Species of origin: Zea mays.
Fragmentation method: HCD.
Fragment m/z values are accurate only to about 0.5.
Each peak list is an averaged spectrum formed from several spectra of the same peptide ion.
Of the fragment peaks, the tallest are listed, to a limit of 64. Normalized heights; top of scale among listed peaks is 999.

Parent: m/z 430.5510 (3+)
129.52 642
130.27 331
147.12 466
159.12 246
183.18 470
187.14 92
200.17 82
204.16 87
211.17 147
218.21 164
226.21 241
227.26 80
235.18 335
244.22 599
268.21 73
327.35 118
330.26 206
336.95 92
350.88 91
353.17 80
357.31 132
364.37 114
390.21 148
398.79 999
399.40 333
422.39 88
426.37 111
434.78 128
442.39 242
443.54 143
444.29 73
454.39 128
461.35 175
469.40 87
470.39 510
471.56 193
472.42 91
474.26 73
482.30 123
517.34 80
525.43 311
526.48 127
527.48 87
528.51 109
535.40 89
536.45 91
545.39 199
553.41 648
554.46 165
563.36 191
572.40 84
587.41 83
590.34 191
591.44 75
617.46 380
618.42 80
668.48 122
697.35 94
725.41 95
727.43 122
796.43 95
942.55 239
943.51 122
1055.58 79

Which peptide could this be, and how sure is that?
HPLGSAHEGWAK, near certain

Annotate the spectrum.
147.12: y1+
235.18: b2+
159.12: imm W
942.55: y9+
330.26: b3-H2O+
563.36: b6+
590.34: y5+
461.35: y4+
218.21: y2+
727.43: y6+
943.51: y9+ isotope
364.37: y6++
528.51: y10++
350.88: b7++
572.40: b11++ or y5-H2O+
200.17: y2-H2O+
1055.58: y10+
591.44: y5+ isotope
474.26: b5-H2O+

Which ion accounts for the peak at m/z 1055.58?
The ion y10+ gives the peak at m/z 1055.58; it corresponds to the last 10 residues (LGSAHEGWAK), charge 1+.